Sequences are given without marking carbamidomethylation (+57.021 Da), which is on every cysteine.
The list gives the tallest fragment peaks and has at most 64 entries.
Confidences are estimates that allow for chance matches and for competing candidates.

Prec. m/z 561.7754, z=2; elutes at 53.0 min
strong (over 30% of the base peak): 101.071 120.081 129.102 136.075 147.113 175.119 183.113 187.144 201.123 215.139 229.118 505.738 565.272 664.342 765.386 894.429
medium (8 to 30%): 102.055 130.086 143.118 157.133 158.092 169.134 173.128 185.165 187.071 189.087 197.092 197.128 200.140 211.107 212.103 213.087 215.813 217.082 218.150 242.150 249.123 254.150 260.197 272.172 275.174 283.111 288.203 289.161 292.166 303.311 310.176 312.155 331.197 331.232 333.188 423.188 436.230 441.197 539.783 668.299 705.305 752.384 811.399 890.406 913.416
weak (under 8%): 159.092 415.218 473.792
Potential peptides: {"EVETVEFNR": "99%"}
Mass error: +0.8 ppm; Matched intensity: 36%; Bonds covered: 7 of 8; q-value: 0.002; Observed mass: 1121.536 Da
Annotated peaks: 201.123 -> a2 | 175.119 -> y1 | 565.272 -> y4 | 894.429 -> y7 | 229.118 -> b2 | 664.342 -> y5 | 765.386 -> y6 | 120.081 -> imm(F) | 436.230 -> y3 | 102.055 -> a1 | 441.197 -> b4-18 | 211.107 -> b2-18 | 289.161 -> y2 | 158.092 -> y1-17

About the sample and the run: The enzyme used for digestion was trypsin. Data were collected on Q Exactive HF.